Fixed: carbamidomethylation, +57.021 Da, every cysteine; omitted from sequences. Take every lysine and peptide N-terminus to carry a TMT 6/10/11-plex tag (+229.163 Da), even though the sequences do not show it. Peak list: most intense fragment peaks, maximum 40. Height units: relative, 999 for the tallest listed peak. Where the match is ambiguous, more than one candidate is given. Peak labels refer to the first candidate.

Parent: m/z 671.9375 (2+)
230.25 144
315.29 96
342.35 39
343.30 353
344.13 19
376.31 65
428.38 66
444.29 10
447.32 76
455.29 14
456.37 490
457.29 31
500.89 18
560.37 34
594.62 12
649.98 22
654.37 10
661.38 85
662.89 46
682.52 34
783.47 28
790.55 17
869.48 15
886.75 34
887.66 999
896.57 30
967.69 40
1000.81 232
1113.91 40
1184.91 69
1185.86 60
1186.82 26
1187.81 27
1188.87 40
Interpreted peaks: 376.31 y1 | 447.32 y2 | 560.37 y3 | 661.38 y4 | 790.55 y5 | 887.66 y6 | 1000.81 y7 | 343.30 b1 | 456.37 b2 | 682.52 b4 | 783.47 b5 | 896.57 b6 | 967.69 b7 | 315.29 a1 | 428.38 a2 | 662.89 precursor-H2O++ | 457.29 b2 isotope
Peptide: IIPETLAK (99%)
Modified residues: only the fixed ones; Chemical formula: C57[13C]8H113N11[15N]2O16; Theoretical neutral mass: 1341.8637 Da; Intensity explained: 82%; Cleavages seen: 7 of 7; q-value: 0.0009; Precursor neutral mass: 1341.860 Da; Order taken from the database: none

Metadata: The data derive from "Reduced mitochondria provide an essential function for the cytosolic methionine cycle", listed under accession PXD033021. Derived from Paratrimastix pyriformis. The sample: material: cells; tmt channels: differential centrifugation subcellular fractions (LOPIT). Protease used: trypsin. Acquisition details: instrument Orbitrap Fusion, fragmentation CID. Low-resolution MS/MS; allow 0.5 m/z on fragment masses.